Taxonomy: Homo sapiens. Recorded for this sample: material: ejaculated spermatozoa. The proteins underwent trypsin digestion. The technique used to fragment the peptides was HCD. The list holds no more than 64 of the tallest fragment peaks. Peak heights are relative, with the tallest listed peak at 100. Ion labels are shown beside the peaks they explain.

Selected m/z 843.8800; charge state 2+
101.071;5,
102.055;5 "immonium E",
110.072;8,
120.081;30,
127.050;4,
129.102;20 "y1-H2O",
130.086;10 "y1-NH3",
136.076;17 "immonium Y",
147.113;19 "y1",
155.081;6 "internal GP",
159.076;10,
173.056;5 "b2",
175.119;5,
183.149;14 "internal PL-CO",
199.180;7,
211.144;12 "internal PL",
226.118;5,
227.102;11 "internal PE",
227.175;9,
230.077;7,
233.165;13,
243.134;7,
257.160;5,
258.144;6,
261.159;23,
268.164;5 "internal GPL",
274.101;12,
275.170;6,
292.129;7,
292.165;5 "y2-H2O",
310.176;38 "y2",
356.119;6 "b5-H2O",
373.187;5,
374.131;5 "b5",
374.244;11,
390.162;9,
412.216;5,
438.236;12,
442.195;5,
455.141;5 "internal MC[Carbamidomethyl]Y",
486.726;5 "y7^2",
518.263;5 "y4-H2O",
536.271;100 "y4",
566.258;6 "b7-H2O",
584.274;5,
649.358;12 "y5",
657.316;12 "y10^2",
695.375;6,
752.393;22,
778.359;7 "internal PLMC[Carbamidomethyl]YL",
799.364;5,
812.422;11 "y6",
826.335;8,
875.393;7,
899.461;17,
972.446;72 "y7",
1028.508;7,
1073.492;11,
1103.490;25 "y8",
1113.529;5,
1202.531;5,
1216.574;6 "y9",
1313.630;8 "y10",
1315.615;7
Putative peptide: GDSGGPLMC[Carbamidomethyl]YLPEYK
P(correct): 0.99
PTMs: carbamidomethylation on C9; Error: +1.5 ppm; From protein: Transmembrane protease serine 12 (TMPRSS12, Q86WS5); Species: Homo sapiens; Neutral mass: 1685.745 Da; Order not shown by the fragments: G1-D2, S3-G5, P12-E13